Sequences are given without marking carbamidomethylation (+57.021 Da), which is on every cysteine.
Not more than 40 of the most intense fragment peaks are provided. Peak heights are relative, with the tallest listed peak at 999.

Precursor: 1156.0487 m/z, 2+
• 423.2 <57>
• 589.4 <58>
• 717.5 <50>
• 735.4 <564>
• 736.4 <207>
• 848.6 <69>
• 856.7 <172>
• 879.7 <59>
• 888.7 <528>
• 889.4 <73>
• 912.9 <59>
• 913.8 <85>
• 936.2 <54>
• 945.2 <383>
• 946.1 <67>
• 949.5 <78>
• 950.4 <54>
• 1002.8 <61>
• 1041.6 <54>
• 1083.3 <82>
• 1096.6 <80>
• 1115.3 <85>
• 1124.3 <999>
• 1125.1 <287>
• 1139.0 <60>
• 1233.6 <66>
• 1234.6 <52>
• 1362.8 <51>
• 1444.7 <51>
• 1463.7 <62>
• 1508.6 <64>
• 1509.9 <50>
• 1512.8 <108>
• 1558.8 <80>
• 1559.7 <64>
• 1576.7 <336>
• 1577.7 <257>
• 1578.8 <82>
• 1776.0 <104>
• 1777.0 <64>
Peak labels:
423.2 → b3
717.5 → y7-H2O
735.4 → y7
736.4 → y7 isotope
848.6 → y8
888.7 → y16++
936.2 → y17-H2O++
945.2 → y17++
949.5 → y9
950.4 → b8
1002.8 → y18++
1083.3 → b19++
1096.6 → y10
1233.6 → y11
1234.6 → y11 isotope
1362.8 → b11
1463.7 → b12
1508.6 → y13
1558.8 → b13-H2O
1576.7 → b13
1577.7 → b13 isotope
1776.0 → y16
1777.0 → y16 isotope
Peptide matches:
1. FCDLPGIM[Oxidation]QHFTIPASAFDK, 0.99
Mods: oxidation on M8
Elemental formula: C105H155N25O30S2
Theoretical neutral mass: 2310.0813 Da
Precursor mass error: +0.7 ppm
Protein match: Glutamine synthetase (glnA1, P9WN39)
Position in protein: 25-44
Measured neutral mass: 2310.083 Da

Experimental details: Source organism: Mycobacterium tuberculosis variant bovis BCG. The proteomes of membrane vesicles (extracellular vesicles) from Mycobacterium bovis BCG were compared between two culture conditions: static culture in Sauton's medium, used for vaccine production, and planktonic culture in Mueller-Hinton II broth. Two samples came from each condition. Experimental condition: strain: BCG; material: membrane vesicles; extract: SDS-PAGE in-gel tryptic digest. Proteins were subjected to digestion with trypsin. Source instrument: LTQ Orbitrap Velos Pro. Fragment tolerance: 0.5 m/z.